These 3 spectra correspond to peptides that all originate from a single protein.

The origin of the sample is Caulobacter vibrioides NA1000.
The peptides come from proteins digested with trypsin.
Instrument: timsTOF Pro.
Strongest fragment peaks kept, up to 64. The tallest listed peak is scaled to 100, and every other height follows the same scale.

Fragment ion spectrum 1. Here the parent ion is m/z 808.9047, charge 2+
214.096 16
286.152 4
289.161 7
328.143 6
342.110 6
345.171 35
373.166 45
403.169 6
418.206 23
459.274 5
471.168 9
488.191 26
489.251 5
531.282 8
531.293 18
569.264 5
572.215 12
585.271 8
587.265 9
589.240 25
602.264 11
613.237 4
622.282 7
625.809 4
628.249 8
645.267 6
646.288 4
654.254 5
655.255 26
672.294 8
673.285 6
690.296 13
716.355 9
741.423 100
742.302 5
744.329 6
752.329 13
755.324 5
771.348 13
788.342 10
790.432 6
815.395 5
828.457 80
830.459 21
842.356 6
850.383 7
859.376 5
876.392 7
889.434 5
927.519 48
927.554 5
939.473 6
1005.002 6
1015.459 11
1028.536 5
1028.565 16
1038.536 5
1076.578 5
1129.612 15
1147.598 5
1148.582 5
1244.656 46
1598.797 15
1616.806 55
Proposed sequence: WWDTTVSPILEGGR
ID confidence: 99%
Fragment matches:
289.161	y_3
345.171	a_2
373.166	b_2
418.206	y_4
488.191	b_3
531.293	y_5
589.240	b_4
690.296	b_5
741.423	y_7
771.348	b_6-H2O
828.457	y_8
876.392	b_7
927.519	y_9
1028.565	y_10
1129.612	y_11
1244.656	y_12
1616.806	precursor

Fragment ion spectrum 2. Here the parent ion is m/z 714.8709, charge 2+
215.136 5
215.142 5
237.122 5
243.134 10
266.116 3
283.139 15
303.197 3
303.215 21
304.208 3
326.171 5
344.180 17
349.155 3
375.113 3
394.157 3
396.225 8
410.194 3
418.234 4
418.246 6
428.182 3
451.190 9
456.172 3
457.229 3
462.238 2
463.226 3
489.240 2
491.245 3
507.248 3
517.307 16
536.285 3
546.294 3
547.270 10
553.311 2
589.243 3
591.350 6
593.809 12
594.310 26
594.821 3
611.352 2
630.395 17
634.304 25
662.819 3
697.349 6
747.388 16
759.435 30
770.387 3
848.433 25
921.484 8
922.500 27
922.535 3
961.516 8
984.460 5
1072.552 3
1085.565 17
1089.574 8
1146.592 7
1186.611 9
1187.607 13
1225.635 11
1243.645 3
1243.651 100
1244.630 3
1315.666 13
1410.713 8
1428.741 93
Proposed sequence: ANPGQLTISGDDLK
ID confidence: 99%
Fragment matches:
266.116	b_3-NH3
283.139	b_3
375.113	internal SGDD
396.225	internal PGQL
451.190	b_5-NH3
536.285	y_10-H2O 2+
547.270	y_5
634.304	y_6
747.388	y_7
848.433	y_8
921.484	b_10-H2O
961.516	y_9
1072.552	y_10-NH3
1089.574	y_10
1146.592	y_11
1225.635	y_12-H2O
1243.651	y_12

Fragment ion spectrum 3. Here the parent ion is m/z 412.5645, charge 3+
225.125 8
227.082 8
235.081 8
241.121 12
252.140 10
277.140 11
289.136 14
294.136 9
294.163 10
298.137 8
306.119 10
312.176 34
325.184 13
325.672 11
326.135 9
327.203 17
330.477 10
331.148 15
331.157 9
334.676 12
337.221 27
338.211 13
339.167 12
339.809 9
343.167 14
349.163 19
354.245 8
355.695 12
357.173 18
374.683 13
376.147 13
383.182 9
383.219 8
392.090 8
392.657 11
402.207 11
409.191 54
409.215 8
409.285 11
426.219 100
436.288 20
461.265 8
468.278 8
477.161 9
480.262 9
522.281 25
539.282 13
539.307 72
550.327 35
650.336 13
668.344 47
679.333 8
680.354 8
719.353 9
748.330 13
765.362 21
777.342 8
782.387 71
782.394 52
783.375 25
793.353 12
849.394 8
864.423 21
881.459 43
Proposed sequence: QLLVNELNHR
ID confidence: 99%
Fragment matches:
225.125	b_2-NH3
312.176	y_2
325.672	y_5-H2O 2+
327.203	internal LVN
334.676	y_5 2+
337.221	b_3-H2O
339.167	internal NEL-H2O
357.173	internal NEL
383.182	y_6-NH3 2+
409.191	y_3-NH3
426.219	y_3
436.288	b_4-H2O
522.281	y_4-NH3
539.307	y_4
550.327	b_5-H2O
650.336	y_5-H2O
668.344	y_5
680.354	b_6-NH3
765.362	y_6-NH3
782.387	y_6
864.423	y_7-NH3
881.459	y_7

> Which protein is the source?
histidine kinase (CCNA_02637, A0A0H3CB45).

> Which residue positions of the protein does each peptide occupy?
WWDTTVSPILEGGR (103-116), QLLVNELNHR (138-147), ANPGQLTISGDDLK (213-226).

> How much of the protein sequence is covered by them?
That is 38 of 338 residues, so 11%.